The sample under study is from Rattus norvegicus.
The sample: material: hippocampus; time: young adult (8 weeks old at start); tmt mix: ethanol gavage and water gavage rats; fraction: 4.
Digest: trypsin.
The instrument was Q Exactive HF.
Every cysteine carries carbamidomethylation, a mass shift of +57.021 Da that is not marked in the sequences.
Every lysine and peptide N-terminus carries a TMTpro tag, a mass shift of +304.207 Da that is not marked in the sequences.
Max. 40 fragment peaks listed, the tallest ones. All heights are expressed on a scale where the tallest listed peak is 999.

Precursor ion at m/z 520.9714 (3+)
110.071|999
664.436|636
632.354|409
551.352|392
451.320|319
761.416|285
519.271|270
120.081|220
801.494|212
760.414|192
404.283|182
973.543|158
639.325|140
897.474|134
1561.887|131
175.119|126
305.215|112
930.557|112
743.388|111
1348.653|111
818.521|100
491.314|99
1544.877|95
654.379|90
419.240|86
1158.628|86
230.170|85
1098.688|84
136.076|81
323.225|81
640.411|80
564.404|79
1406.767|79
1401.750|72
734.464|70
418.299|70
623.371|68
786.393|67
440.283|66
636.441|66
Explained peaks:
ion	m/z
y1 +R	175.119
y5	519.271
y6 +I	632.354
y7 +Q	760.414
y8 +H	897.474
b1 +V	404.283
b2 +F	551.352
b3 +L	664.436
b4 +H	801.494
y7-NH3	743.388
a3	636.441
H immonium	110.071
F immonium	120.081
cleaved tag	305.215
Ranked matches:
* VFLHQIAAAMR - 99%
Molecular formula: C65[13C]7H118N18[15N]2O16S
Theoretical neutral mass: 1559.8931 Da
Intensity explained: 59%
Backbone bonds with an ion: 7 of 10
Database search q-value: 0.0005
Protein match: non-specific serine/threonine protein kinase (Ulk2, A0A8I6ALB0)
Location: 110-120
Order not fixed by the main ion series: A7-M10